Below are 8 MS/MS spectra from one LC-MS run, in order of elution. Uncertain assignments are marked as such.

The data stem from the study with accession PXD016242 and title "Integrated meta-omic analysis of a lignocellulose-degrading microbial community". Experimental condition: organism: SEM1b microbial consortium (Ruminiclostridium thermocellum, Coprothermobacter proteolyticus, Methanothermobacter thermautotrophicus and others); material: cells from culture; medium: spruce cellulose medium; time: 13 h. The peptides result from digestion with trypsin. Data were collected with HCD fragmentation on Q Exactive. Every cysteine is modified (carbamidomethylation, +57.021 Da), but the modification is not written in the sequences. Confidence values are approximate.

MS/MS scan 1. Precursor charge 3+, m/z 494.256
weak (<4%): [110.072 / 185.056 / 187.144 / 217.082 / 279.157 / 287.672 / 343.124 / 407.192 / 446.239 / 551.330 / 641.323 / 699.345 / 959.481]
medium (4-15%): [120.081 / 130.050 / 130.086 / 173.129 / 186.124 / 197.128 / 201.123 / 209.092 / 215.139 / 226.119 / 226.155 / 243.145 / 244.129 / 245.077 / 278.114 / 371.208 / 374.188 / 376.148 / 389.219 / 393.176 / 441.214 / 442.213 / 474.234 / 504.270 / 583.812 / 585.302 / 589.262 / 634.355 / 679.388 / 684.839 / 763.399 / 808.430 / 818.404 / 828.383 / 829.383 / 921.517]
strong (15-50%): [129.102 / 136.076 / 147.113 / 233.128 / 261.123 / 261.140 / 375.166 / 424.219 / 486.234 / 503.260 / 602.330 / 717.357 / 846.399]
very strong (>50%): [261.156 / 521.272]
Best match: KPYNVDELPYNK at M+1
Confidence: confident, 99%
Intensity explained: 79%
Backbone bonds with an ion: 10 of 11
Source protein: Nitroreductase (Cthe_0579, A3DCY6)
Taxon: Acetivibrio thermocellus
Assigned peaks: 129.102 [y1-H2O], 130.086 [y1-NH3], 136.076 [imm Y], 147.113 [y1], 217.082 [DE-CO internal], 226.155 [b2], 233.128 [PY-CO internal], 243.145 [y2-H2O], 244.129 [y2-NH3], 245.077 [DE internal], 261.123 [PY internal], 261.140 [y4++], 261.156 [y2], 278.114 [YN internal], 371.208 [b3-H2O], 375.166 [PYN internal], 389.219 [b3], 407.192 [y3-NH3], 424.219 [y3], 474.234 [PYNV internal], 486.234 [b4-NH3], 503.260 [b4], 521.272 [y4], 585.302 [b5-NH3], 589.262 [PYNVD internal], 602.330 [b5], 634.355 [y5], 699.345 [b6-H2O], 717.357 [b6], 763.399 [y6], 818.404 [a7], 828.383 [b7-H2O], 829.383 [b7-H2O M+1], 846.399 [b7], 959.481 [b8]

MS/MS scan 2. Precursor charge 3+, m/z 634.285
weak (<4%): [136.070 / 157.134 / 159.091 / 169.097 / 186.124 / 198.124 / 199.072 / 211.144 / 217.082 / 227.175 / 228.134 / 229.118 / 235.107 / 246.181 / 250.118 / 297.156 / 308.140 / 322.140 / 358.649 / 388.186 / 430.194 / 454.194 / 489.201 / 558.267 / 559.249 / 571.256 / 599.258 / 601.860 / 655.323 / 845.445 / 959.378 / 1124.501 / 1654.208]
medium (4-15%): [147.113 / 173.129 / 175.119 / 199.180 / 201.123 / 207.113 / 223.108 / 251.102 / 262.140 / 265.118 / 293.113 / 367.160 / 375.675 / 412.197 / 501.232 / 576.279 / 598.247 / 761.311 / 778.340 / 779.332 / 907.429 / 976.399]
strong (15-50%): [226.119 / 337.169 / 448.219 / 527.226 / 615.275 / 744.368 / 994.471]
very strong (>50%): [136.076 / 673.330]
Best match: no reliable match

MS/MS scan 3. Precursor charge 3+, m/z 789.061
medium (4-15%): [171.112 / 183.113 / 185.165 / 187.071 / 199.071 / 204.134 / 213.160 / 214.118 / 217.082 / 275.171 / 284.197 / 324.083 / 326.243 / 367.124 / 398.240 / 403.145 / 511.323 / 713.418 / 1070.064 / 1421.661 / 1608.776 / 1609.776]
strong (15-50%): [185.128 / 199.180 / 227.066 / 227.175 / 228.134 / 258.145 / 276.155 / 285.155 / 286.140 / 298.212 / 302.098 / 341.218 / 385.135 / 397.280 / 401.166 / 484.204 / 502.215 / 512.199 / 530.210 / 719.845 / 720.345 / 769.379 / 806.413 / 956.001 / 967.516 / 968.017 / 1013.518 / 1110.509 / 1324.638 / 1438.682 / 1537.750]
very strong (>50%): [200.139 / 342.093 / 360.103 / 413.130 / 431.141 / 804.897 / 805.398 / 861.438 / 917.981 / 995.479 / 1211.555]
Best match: EDDAVILAVNLTDGFRETEEK at M+1
Confidence: confident, 99%
Intensity explained: 86%
Backbone bonds with an ion: 12 of 20
Source protein: Alkyl hydroperoxide reductase/ Thiol specific antioxidant/ Mal allergen (Cthe_1947, A3DGT6)
Taxon: Acetivibrio thermocellus
Assigned peaks: 171.112 [AV internal], 185.128 [LA internal], 185.165 [VI-CO internal], 187.071 [DA internal], 199.180 [IL-CO internal], 200.139 [NL-CO internal], 213.160 [VI internal], 214.118 [VN internal], 217.082 [a2], 227.066 [b2-H2O], 227.175 [IL internal], 228.134 [NL internal], 258.145 [y2-H2O], 276.155 [y2], 284.197 [AVI internal], 285.155 [AVN internal], 286.140 [DAV internal], 298.212 [ILA internal], 302.098 [DDA internal], 326.243 [VIL internal], 342.093 [b3-H2O], 360.103 [b3], 397.280 [AVIL internal], 398.240 [LAVN internal], 401.166 [DDAV internal], 403.145 [a4], 413.130 [b4-H2O], 431.141 [b4], 502.215 [a5], 512.199 [b5-H2O], 530.210 [b5], 719.845 [y12++], 720.345 [y12++ M+1], 769.379 [y13++], 804.897 [y14++], 805.398 [y14++ M+1], 861.438 [y15++], 917.981 [y16++], 967.516 [y17++], 968.017 [y17++ M+1], 995.479 [y8], 1110.509 [y9], 1211.555 [y10], 1324.638 [y11], 1421.661 [y12-NH3], 1438.682 [y12], 1537.750 [y13], 1608.776 [y14], 1609.776 [y14 M+1]

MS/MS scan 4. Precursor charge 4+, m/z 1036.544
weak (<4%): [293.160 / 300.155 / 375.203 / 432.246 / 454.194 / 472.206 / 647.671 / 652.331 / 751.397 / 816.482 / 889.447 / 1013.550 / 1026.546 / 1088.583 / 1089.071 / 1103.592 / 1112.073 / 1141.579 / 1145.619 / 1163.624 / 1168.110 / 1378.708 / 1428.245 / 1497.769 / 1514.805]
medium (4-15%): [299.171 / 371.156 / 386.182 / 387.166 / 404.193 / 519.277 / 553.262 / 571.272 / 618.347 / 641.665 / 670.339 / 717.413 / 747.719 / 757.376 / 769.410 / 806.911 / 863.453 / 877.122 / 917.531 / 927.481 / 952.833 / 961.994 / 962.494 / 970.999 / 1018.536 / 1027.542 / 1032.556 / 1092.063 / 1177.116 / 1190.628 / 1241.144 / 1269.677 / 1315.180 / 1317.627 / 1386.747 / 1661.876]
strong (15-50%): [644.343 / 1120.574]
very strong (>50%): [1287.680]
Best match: GKDLQM[Oxidation]SLGFSHPVVIQSIEGIQFQVPSADTVVVSGIDK at M+1
Confidence: confident, 99%
Intensity explained: 82%
Backbone bonds with an ion: 24 of 38
Source protein: Large ribosomal subunit protein uL6 (rplF, B5Y973)
Taxon: Coprothermobacter proteolyticus
Assigned peaks: 299.171 [GIQ internal], 300.155 [IEG internal], 371.156 [PSAD internal], 375.203 [FQV internal], 404.193 [QFQ internal], 432.246 [y4], 472.206 [PSADT internal], 519.277 [y5], 571.272 [PSADTV internal], 618.347 [y6], 644.343 [y13++], 647.671 [b18+++], 717.413 [y7], 757.376 [b14++], 806.911 [b15++], 816.482 [y8], 863.453 [b16++], 889.447 [b8], 917.531 [y9], 927.481 [b17++], 961.994 [b18-H2O++], 962.494 [b18-NH3++], 970.999 [b18++], 1018.536 [b19-H2O++], 1027.542 [b19++], 1032.556 [y10], 1092.063 [b20++], 1103.592 [y11], 1120.574 [b21++], 1168.110 [b22-H2O++], 1177.116 [b22++], 1190.628 [y12], 1241.144 [b23++], 1269.677 [y13-H2O], 1287.680 [y13], 1317.627 [b12], 1378.708 [b25++], 1386.747 [y14], 1428.245 [b26++], 1497.769 [y15-NH3], 1514.805 [y15], 1661.876 [y16]

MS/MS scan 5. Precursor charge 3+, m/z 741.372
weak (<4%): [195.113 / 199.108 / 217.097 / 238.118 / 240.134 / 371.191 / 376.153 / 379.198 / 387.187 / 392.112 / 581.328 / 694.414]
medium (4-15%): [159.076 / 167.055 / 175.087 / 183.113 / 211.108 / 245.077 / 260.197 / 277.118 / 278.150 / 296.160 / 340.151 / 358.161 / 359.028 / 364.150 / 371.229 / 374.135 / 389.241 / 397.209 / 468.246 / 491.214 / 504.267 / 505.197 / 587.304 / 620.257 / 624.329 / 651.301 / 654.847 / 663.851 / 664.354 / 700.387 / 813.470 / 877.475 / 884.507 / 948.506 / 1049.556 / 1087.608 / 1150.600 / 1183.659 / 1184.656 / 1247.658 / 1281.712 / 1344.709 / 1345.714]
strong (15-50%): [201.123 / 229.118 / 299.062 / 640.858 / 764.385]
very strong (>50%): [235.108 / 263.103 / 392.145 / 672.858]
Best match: DFEVEVGTPPTTALIM[Oxidation]DELK at M+1
Confidence: confident, 99%
Intensity explained: 86%
Backbone bonds with an ion: 15 of 19
Source protein: Large ribosomal subunit protein uL11 (rpl11, O27715)
Taxon: Methanothermobacter thermautotrophicus
Assigned peaks: 159.076 [GT internal], 195.113 [PP internal], 199.108 [TP internal], 201.123 [EV-CO internal], 211.108 [EV-H2O internal], 229.118 [EV internal], 235.108 [a2], 245.077 [DE internal], 260.197 [y2], 263.103 [b2], 277.118 [FE internal], 278.150 [TPP-H2O internal], 296.160 [TPP internal], 340.151 [EVE-H2O internal], 358.161 [EVE internal], 364.150 [a3], 371.191 [PTTA internal], 371.229 [y3-H2O], 374.135 [b3-H2O], 376.153 [IM[Oxidation]D internal], 387.187 [EVGT internal], 389.241 [y3], 392.112 [M[Oxidation]DE internal], 392.145 [b3], 397.209 [TPPT internal], 468.246 [PPTTA internal], 491.214 [b4], 504.267 [y4], 505.197 [IM[Oxidation]DE internal], 581.328 [PPTTAL internal], 587.304 [y5-CH4SO], 620.257 [b5], 624.329 [y11++], 640.858 [y12-CH4SO++], 651.301 [y5], 663.851 [y12-H2O++], 664.354 [y12-H2O++ M+1], 672.858 [y12++], 700.387 [y6-CH4SO], 764.385 [y6], 813.470 [y7-CH4SO], 877.475 [y7], 884.507 [y8-CH4SO], 948.506 [y8], 1049.556 [y9], 1150.600 [y10], 1183.659 [y11-CH4SO], 1184.656 [y11-CH4SO M+1], 1247.658 [y11], 1344.709 [y12], 1345.714 [y12 M+1]

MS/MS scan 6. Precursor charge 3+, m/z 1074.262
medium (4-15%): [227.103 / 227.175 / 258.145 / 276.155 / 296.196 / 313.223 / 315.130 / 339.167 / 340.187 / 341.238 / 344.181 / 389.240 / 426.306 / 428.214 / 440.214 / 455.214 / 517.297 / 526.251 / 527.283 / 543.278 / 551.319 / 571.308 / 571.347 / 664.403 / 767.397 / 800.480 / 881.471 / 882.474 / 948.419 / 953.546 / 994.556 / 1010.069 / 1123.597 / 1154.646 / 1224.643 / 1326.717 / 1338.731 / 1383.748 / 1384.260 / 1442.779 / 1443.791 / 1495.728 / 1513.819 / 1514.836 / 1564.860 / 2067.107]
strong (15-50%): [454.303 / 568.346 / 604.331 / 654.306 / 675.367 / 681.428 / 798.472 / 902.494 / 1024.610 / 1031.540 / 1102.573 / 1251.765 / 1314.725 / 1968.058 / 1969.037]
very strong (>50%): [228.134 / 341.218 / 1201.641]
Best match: NILINITEIKVPELDAQ[Deamidated]IVAENIASQLEK at M+1
Confidence: leaning, 70%
Could also be: NILINITEIKVPELDAQIVAENIASQLEK at M+2 [doubtful, 20%]
Source protein: Small ribosomal subunit protein uS3 (rpsC, A3DJH8)
Taxon: Acetivibrio thermocellus
Assigned peaks, assuming the first: 227.103 [PE internal], 227.175 [IL internal], 228.134 [b2], 258.145 [y2-H2O], 276.155 [y2], 313.223 [a3], 315.130 [AEN internal], 340.187 [PEL internal], 341.218 [b3], 344.181 [ITE internal], 389.240 [y3], 426.306 [a4], 428.214 [AENI internal], 454.303 [b4], 455.214 [PELD internal], 517.297 [y4], 526.251 [PELDA internal], 543.278 [y10-NH3++], 551.319 [b5-NH3], 568.346 [b5], 604.331 [y5], 664.403 [b6-NH3], 675.367 [y6], 681.428 [b6], 902.494 [y8], 1010.069 [b18++], 1024.610 [b9], 1031.540 [y9], 1102.573 [y10], 1201.641 [y11], 1251.765 [b11], 1314.725 [y12], 1326.717 [y24++], 1383.748 [y25++], 1384.260 [y25++ M+1]

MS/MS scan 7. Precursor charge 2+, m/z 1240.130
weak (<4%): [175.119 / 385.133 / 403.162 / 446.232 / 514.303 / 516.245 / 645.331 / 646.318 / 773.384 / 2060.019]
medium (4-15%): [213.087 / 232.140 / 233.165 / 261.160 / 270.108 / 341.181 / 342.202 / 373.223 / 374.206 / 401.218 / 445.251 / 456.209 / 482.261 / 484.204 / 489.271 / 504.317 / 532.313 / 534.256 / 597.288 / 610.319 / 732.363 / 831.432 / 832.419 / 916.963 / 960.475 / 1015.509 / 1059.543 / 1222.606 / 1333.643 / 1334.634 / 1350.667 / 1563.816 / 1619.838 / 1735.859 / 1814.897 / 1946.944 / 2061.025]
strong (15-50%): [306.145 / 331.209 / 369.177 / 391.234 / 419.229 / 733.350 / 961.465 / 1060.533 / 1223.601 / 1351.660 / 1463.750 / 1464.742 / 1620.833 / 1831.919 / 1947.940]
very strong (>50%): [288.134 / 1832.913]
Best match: GTFIIDPDGVIQ[Deamidated]YVEVSAENVGR
Confidence: leaning, 75%
Could also be: GTFIIDPDGVIQYVEVSAEN[Deamidated]VGR [doubtful, 15%]
Source protein: Alkyl hydroperoxide reductase C (Cthe_1965, A3DGV4)
Taxon: Acetivibrio thermocellus
Assigned peaks, assuming the first: 175.119 [y1], 213.087 [DP internal], 232.140 [y2], 233.165 [FI-CO internal], 261.160 [FI internal], 270.108 [PDG internal], 288.134 [b3-H2O], 306.145 [b3], 331.209 [y3], 342.202 [IID internal], 369.177 [PDGV internal], 385.133 [DPDG internal], 391.234 [a4], 401.218 [b4-H2O], 419.229 [b4], 445.251 [y4], 482.261 [PDGVI internal], 489.271 [FIID internal], 504.317 [a5], 514.303 [b5-H2O], 532.313 [b5], 645.331 [y6], 732.363 [y7], 831.432 [y8], 916.963 [y17++], 960.475 [y9], 1015.509 [b10], 1059.543 [y10], 1222.606 [y11], 1333.643 [y12-H2O], 1334.634 [y12-NH3], 1351.660 [y12], 1464.742 [y13], 1620.833 [y15], 1735.859 [y16], 1814.897 [y17-H2O], 1832.913 [y17], 1947.940 [y18], 2061.025 [y19]

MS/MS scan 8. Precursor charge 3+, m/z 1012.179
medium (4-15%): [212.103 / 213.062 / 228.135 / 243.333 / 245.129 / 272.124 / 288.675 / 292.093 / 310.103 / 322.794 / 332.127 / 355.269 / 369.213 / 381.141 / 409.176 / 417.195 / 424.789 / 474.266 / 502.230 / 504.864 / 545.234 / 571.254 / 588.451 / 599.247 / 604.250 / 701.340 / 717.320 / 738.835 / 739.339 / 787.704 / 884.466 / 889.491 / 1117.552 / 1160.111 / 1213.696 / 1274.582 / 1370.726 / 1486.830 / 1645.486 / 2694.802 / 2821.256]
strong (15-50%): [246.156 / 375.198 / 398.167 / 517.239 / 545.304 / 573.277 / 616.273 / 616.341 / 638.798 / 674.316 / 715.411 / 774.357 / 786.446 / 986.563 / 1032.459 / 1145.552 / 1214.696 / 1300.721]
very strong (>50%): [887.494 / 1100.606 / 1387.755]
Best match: NPDAFATTVDLMAEAVSSLNVTAVAAVEAR at M+1
Confidence: confident, 99%
Intensity explained: 72%
Backbone bonds with an ion: 21 of 29
Source protein: Adenine phosphoribosyltransferase (apt, B5Y8Y0)
Taxon: Coprothermobacter proteolyticus
Assigned peaks: 212.103 [b2], 228.135 [LN internal], 246.156 [y2], 272.124 [AEA internal], 310.103 [b3-NH3], 332.127 [MAE internal], 375.198 [y3], 381.141 [b4-NH3], 398.167 [b4], 417.195 [TTVD internal], 474.266 [y4], 502.230 [PDAFA internal], 517.239 [a5], 545.234 [b5], 545.304 [y5], 599.247 [b6-NH3], 616.273 [b6], 616.341 [y6], 715.411 [y7], 717.320 [b7], 786.446 [y8], 887.494 [y9], 986.563 [y10], 1032.459 [b10], 1100.606 [y11], 1117.552 [a11], 1145.552 [b11], 1213.696 [y12], 1214.696 [y12 M+1], 1300.721 [y13], 1370.726 [y14-NH3], 1387.755 [y14], 1486.830 [y15]